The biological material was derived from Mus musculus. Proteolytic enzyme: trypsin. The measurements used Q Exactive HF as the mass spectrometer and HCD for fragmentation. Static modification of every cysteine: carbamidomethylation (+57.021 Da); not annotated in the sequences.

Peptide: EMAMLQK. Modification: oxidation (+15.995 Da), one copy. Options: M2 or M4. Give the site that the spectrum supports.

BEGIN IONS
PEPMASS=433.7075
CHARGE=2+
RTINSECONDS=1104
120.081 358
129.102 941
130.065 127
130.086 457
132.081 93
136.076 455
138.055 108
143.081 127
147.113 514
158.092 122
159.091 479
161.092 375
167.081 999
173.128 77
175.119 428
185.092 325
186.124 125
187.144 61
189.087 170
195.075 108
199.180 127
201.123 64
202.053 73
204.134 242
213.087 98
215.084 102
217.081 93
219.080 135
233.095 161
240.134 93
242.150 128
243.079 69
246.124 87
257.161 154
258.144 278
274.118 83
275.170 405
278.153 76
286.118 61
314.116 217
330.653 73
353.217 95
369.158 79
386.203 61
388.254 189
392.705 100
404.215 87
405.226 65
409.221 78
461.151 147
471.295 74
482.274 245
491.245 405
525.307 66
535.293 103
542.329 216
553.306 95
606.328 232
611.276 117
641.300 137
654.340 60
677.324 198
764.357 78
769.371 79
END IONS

Placement on M4 fits y4 at 535.293 and y5 at 606.328; placement on M2 does not. Modified at M4: EMAM[Oxidation]LQK.

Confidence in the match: 99%
Annotated peaks: y1 (147.113) | y2 (275.170) | y3 (388.254) | y4 (535.293) | y5 (606.328) | y1-H2O (129.102) | y1-NH3 (130.086) | y2-H2O (257.161) | y2-NH3 (258.144) | y4-CH4SO (471.295) | y5-CH4SO (542.329) | b2-H2O (243.079) | b3-H2O (314.116) | b4-H2O (461.151) | a2 (233.095)